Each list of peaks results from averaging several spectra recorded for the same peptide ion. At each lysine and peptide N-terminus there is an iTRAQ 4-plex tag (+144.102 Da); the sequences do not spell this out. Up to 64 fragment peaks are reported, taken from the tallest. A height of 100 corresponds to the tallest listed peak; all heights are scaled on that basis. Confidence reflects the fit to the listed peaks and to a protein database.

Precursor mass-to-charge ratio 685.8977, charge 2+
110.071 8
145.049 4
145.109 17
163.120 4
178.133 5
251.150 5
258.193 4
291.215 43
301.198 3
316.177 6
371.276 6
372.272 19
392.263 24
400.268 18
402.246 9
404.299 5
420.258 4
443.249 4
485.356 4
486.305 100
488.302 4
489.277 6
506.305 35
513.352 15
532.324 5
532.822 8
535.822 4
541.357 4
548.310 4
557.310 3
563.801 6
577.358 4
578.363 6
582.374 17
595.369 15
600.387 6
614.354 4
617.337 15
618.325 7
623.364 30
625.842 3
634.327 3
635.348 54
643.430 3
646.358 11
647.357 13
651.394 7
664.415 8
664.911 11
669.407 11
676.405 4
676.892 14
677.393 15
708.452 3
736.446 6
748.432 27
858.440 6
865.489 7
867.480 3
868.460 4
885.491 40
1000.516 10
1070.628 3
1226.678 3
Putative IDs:
1. LIDHLENTK, probability 0.50
2. LLDHLENTK, probability 0.50
Assignments for the first candidate:
291.215: y1
392.263: y2
506.305: y3
635.348: y4
748.432: y5
885.491: y6
443.249: y6^2
1000.516: y7
557.310: y8^2
258.193: b1
371.276: b2
486.305: b3
623.364: b4
736.446: b5
865.489: b6
488.302: y3-H2O
489.277: y3-NH3
617.337: y4-H2O
618.325: y4-NH3
867.480: y6-H2O
868.460: y6-NH3
595.369: a4
708.452: a5
676.892: precursor-H2O^2
251.150: int(HL)
110.071: immonium H
145.109: whole tag
677.393: precursor-H2O^2 iso1

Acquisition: Organism: Plasmodium falciparum. Dissociation method: HCD.